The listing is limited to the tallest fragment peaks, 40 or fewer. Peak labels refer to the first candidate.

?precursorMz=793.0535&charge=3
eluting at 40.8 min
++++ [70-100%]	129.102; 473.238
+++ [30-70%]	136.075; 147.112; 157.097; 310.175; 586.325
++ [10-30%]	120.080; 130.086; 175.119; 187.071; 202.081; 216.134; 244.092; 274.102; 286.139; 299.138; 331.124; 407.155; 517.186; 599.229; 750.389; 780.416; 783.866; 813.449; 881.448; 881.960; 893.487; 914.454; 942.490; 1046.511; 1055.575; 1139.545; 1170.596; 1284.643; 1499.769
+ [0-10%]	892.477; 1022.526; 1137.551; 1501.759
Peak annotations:
147.112 y1
310.175 y2
473.238 y3
586.325 y4
813.449 y6
942.490 y7
1055.575 y8
1170.596 y9
1284.643 y10
1499.769 y12
750.389 y12++
881.448 y14++
1046.511 y17++
1139.545 y19++
157.097 b2
286.139 b3
130.086 y1-NH3
599.229 b6-NH3
129.102 a2
187.071 int. GE
202.081 int. SN
216.134 int. SK
244.092 int. NE
274.102 int. GES
331.124 int. ESN
407.155 int. NEY
136.075 immonium Y
Candidate peptides:
- VGESNEYVSKNDLENIIYYK 99%
Modified residues: none
Elemental formula: C106H161N25O37
Monoisotopic mass: 2376.1485 Da
Explained intensity: 84%
Observed mass: 2376.139 Da
Residues the ladder does not order: S4-E6, Y7-V8, S9-K10, N15-I16

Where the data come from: The peptides result from digestion with trypsin. For these measurements the instrument was Orbitrap Exploris 480 and fragmentation was done by HCD.